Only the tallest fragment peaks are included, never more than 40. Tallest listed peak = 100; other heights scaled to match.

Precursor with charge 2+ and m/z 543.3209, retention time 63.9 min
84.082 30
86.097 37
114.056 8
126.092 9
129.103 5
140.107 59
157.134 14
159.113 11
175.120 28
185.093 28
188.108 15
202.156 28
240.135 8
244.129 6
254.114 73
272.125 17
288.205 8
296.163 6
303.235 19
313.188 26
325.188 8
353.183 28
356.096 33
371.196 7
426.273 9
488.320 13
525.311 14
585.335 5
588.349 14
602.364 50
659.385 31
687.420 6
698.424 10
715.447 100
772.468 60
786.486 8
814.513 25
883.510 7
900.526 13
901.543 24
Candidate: [Acetyl]-AASVLNTVLR 99%
Elemental formula: C47H84N14O15
Calculated monoisotopic mass: 1084.6241 Da
Matched intensity: 52%
Bonds covered: 8 of 9
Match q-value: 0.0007
Source protein: Small ribosomal subunit protein mS40 (MRPS18B, Q9Y676)
Residues: 2-11
Peak identities:
86.097	Imm-L/I
114.056	b(1)
175.120	y(1)
185.093	b(2)
244.129	a(3)
254.114	b(3)-H2O
272.125	b(3)
288.205	y(2)
353.183	b(4)-H2O
371.196	b(4)
488.320	y(4)
585.335	y(5)-NH3
602.364	y(5)
698.424	y(6)-NH3
715.447	y(6)
814.513	y(7)
901.543	y(8)

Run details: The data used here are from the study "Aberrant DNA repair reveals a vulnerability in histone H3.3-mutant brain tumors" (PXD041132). Sample species: Homo sapiens. Experimental condition: strain: U2OS; material: cells (histone gel bands from total extract). The sample was digested using trypsin. Instrument: Q Exactive HF (fragmentation by HCD).